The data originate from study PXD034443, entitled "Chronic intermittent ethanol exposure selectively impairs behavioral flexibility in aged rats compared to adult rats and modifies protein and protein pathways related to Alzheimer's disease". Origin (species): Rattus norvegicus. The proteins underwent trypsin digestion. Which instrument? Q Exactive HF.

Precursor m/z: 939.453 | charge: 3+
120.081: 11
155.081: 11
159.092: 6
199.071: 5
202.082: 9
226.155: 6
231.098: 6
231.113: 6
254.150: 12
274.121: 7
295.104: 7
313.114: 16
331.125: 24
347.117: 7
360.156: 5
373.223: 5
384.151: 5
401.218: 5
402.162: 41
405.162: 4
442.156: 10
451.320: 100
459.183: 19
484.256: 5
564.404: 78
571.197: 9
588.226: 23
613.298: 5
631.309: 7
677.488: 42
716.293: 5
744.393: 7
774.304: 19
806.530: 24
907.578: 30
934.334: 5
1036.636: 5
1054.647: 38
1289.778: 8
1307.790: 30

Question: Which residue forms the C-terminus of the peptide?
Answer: The residue is lysine (K).

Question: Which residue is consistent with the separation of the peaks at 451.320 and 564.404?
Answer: Between the peaks lies a gap of 113.084, matching leucine or isoleucine (L/I), for which the residue mass is 113.084.

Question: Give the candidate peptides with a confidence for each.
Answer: (+42.01)-SSNAGEWC(+57.02)LMESDPGVFTELIK(+304.21)
Certainty: 99%

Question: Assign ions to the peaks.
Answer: 120.081 = imm(F), 155.081 = internal PG, 159.092 = imm(W), 199.071 = b2-H2O, 202.082 = internal SN, 231.098 = internal TE, 254.150 = internal PGV, 274.121 = internal C(+57.02)L, 313.114 = b3-H2O, 331.125 = b3, 347.117 = internal WC(+57.02), 384.151 = b4-H2O, 401.218 = internal PGVF, 402.162 = b4, 405.162 = internal C(+57.02)LM, 442.156 = b5-NH3, 451.320 = y1, 459.183 = b5, 564.404 = y2, 571.197 = b6-NH3, 588.226 = b6, 631.309 = internal PGVFTE, 677.488 = y3, 774.304 = b7, 806.530 = y4, 907.578 = y5, 934.334 = b8, 1036.636 = y6-H2O, 1054.647 = y6, 1289.778 = y9-H2O, 1307.790 = y9

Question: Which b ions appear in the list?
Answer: b3, b4, b5, b6, b7 and b8.